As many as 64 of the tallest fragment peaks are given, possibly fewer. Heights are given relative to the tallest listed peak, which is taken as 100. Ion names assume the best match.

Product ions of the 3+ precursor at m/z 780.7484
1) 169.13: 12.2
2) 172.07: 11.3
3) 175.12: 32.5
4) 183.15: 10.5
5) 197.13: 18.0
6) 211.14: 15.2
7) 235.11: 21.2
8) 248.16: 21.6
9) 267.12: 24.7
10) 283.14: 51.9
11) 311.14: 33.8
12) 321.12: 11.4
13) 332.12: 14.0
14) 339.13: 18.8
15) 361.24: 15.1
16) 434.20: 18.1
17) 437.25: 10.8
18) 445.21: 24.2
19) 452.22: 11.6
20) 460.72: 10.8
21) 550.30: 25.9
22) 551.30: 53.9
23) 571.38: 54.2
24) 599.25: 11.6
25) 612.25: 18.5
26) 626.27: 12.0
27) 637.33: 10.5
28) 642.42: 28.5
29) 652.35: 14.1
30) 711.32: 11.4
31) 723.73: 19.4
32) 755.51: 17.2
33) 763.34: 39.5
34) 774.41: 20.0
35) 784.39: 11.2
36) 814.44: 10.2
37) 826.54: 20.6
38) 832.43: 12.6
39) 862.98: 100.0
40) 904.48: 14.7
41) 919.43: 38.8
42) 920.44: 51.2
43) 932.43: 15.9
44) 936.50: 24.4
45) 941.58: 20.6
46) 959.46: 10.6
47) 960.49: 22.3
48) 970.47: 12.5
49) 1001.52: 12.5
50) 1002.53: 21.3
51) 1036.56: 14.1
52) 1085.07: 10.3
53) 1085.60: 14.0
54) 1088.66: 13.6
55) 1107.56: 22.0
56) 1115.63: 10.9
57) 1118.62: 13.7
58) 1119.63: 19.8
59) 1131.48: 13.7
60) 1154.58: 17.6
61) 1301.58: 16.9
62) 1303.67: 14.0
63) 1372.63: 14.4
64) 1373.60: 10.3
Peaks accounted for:
ion	m/z
y17++	862.98
y5+	571.38
y6+	642.42
y18++	936.50
y2+	248.16
y8+	826.54
y9+	941.58
y21+++	723.73
b4-NH3+	339.13
y7+	755.51
y3+	361.24
y20++	1036.56
b6-NH3+	599.25
b5-NH3+	452.22
b2+	172.07
int. PGGPK	437.25
Suggested sequence: NGPSLM[+15.9949]PGGPKEAFDALAPIITK [very strong, 99%]
Monoisotopic mass: 2339.2195 Da
Mass error: +1.6 ppm
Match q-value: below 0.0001
From protein: 6-phosphogluconate dehydrogenase, decarboxylating (Esi_0159_0020, D7FLC9)
Location: 147-169
Organism: Ectocarpus siliculosus

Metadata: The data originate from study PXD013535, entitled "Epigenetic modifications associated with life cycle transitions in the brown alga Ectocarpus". The sample is from Ectocarpus siliculosus. Conditions of this sample: strain: Ec32; material: histones from isolated nuclei; extract: acid-extracted histones, SDS-PAGE gel band, protease digest. For digestion, trypsin was used. The fragmentation method was HCD, and the measurements were made on Q Exactive HF-X.